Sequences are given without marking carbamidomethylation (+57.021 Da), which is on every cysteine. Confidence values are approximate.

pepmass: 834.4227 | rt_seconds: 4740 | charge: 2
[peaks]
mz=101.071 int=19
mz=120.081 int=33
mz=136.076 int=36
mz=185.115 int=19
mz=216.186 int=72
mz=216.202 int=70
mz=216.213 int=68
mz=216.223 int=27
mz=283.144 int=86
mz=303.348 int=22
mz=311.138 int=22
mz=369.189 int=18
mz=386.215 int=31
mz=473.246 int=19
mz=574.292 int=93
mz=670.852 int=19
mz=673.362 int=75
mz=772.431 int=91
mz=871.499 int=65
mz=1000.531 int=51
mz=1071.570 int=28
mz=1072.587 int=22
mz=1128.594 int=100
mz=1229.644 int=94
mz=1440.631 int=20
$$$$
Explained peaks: 101.071 Q immonium, 120.081 F immonium, 136.076 Y immonium, 283.144 a2, 311.138 b2, 369.189 y3-NH3, 386.215 y3, 473.246 y4, 574.292 y5, 673.362 y6, 772.431 y7, 871.499 y8, 1000.531 y9, 1071.570 y10, 1128.594 y11, 1229.644 y12
Candidate sequences: {"FYQTGAEVVVTSPNR": "99%"}
Molecular formula: C74H114N20O24 | Calculated monoisotopic mass: 1666.8315 Da | Error: -0.4 ppm | Explained intensity: 72% | Bonds covered: 11 of 14 | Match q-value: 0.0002 | Protein: Molybdopterin-guanine dinucleotide biosynthesis protein B (mobB, B9L5K0) | Residues: 55-69 | Residues whose order the peaks leave open: F1-Y2, P13-R15

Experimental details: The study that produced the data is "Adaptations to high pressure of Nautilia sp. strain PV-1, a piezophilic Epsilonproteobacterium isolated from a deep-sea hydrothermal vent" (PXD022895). Species: Nautilia sp. PV-1. Sample details: strain: PV-1; material: cells; genome: NZ_CP026530. The peptides come from proteins digested with trypsin. Measured on Q Exactive HF.